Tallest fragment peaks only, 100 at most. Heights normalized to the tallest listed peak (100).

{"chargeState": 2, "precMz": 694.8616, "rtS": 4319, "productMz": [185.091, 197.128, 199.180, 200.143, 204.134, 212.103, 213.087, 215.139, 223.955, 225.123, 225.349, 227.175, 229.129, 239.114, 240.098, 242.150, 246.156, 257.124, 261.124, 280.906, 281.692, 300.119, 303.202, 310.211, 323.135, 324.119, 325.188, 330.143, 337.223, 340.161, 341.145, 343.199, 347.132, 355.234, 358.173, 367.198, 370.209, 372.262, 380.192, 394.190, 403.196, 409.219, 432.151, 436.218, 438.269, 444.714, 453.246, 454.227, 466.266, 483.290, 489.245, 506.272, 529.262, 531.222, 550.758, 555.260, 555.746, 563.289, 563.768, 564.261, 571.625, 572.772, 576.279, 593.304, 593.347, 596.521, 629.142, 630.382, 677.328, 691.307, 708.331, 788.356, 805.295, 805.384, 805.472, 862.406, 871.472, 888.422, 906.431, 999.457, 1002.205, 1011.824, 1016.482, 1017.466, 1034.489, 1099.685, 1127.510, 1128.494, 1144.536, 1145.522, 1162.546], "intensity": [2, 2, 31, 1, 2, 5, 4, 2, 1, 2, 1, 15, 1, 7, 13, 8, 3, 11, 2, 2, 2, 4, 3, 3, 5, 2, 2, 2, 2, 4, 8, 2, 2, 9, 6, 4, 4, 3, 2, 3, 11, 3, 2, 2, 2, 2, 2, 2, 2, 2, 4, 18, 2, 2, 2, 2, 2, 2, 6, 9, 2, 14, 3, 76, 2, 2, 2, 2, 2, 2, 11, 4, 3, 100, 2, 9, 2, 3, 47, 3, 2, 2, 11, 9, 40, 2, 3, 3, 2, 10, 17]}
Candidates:
#1 LLQQTPDSPYAR (99%)
Mods: none
Elemental formula: C61H97N17O20
Calculated mass: 1387.7096 Da
Explained intensity: 76%
Bond coverage: 9 of 11
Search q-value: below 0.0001
From protein: Outer membrane lipoprotein BamD-like domain-containing protein (CT0017, Q8KGF1)
Location: 178-189
Order not fixed by the main ion series: A11-R12
Peak labels:
* 246.156 = y2
* 409.219 = y3
* 506.272 = y4
* 593.304 = y5
* 708.331 = y6
* 805.384 = y7
* 403.196 = y7^2
* 906.431 = y8
* 1034.489 = y9
* 1162.546 = y10
* 227.175 = b2
* 355.234 = b3
* 483.290 = b4
* 229.129 = y2-NH3
* 489.245 = y4-NH3
* 576.279 = y5-NH3
* 691.307 = y6-NH3
* 788.356 = y7-NH3
* 394.190 = y7-H2O^2
* 888.422 = y8-H2O
* 444.714 = y8-H2O^2
* 1016.482 = y9-H2O
* 1017.466 = y9-NH3
* 1144.536 = y10-H2O
* 1145.522 = y10-NH3
* 572.772 = y10-H2O^2
* 337.223 = b3-H2O
* 466.266 = b4-NH3
* 199.180 = a2
* 185.091 = int. SP
* 213.087 = int. PD
* 242.150 = int. LQ
* 257.124 = int. QQ
* 261.124 = int. PY
* 300.119 = int. PDS
* 340.161 = int. QQT-H2O
* 358.173 = int. QQT
* 370.209 = int. LQQ

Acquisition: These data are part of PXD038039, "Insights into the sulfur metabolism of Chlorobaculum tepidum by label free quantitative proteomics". This one is from Chlorobaculum tepidum TLS. Recorded for this sample: material: whole cell lysate; time: 40 hours post incubation. The digesting enzyme was trypsin. How were the ions fragmented? By HCD.